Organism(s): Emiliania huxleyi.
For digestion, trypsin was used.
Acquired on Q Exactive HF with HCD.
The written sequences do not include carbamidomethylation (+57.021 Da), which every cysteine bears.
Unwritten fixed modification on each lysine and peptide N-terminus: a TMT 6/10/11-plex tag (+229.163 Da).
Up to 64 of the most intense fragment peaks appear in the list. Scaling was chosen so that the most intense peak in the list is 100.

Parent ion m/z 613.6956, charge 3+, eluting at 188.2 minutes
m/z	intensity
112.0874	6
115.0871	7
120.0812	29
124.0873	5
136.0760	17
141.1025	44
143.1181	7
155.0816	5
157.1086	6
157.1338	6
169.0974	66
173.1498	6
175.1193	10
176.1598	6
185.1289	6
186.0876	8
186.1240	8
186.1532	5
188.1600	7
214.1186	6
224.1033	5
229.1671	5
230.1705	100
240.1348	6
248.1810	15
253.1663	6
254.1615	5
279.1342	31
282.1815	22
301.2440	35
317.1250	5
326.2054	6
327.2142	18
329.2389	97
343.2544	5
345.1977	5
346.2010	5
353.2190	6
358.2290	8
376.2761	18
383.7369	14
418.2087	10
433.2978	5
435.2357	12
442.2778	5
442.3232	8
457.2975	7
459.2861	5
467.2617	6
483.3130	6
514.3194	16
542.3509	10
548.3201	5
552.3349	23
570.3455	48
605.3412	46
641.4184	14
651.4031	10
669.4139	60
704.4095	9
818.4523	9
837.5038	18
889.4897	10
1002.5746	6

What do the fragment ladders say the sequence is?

The precursor ion (m/z 613.6956, charge 3+) has a neutral mass of 1838.065 Da.

y series read C-terminus first; origin at water plus a proton (19.018):
y2 279.1342: +260.1164 = a gap consistent with L/I + M(+15.99), or P + Y
y3 435.2357: +156.1015 = R
y4 548.3201: +113.0844 = L/I
y5 605.3412: +57.0211 = G
y6 704.4095: +99.0683 = V
y7 818.4523: +114.0428 = N
y8 889.4897: +71.0374 = A
y9 1002.5746: +113.0849 = L/I
Difference between MH+ and the last y ion: 836.50 = a gap, not read here

The b ladder begins at 1.007 (a proton) and is read from the N-terminus:
b1 329.2389: +328.2316 = V with the terminal +229.16
b3 483.3130: +154.0741 = a gap consistent with G + P
b4 570.3455: +87.0325 = S
b5 669.4139: +99.0684 = V
b7 837.5038: +168.0899 = a gap consistent with A + P

Result: V<gap 154.0741>SV<gap 168.0899>LANVGLR<gap 260.1164>, incomplete where a mass is shown. I and L are not distinguished.

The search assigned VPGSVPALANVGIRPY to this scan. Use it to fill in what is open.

154.0741 Da is PG, whose residues add up to 154.074.
168.0899 Da is PA, whose residues add up to 168.090.
260.1164 Da is PY, whose residues add up to 260.116.
Whole peptide: calculated 1838.062 Da, measured 1838.065.

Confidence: confident, 99%
Ions assigned: imm R-NH3 = 112.0874 | imm Y = 136.0760 | int(PA-CO) = 141.1025 | int(PG) = 155.0816 | int(AL-CO) = 157.1338 | int(PA) = 169.0974 | int(AL) = 185.1289 | int(AN) = 186.0876 | int(NV-CO) = 186.1240 | int(NV) = 214.1186 | intact tag = 230.1705 | int(RP) = 254.1615 | y_2 = 279.1342 | int(PAL) = 282.1815 | a_1 = 301.2440 | int(GIR) = 327.2142 | b_1 = 329.2389 | int(PALA) = 353.2190 | y_3-NH3 = 418.2087 | y_3 = 435.2357 | int(PALAN) = 467.2617 | b_3 = 483.3130 | a_4 = 542.3509 | y_4 = 548.3201 | b_4-H2O = 552.3349 | b_4 = 570.3455 | y_5 = 605.3412 | a_5 = 641.4184 | b_5-H2O = 651.4031 | b_5 = 669.4139 | y_6 = 704.4095 | y_7 = 818.4523 | b_7 = 837.5038 | y_8 = 889.4897 | y_9 = 1002.5746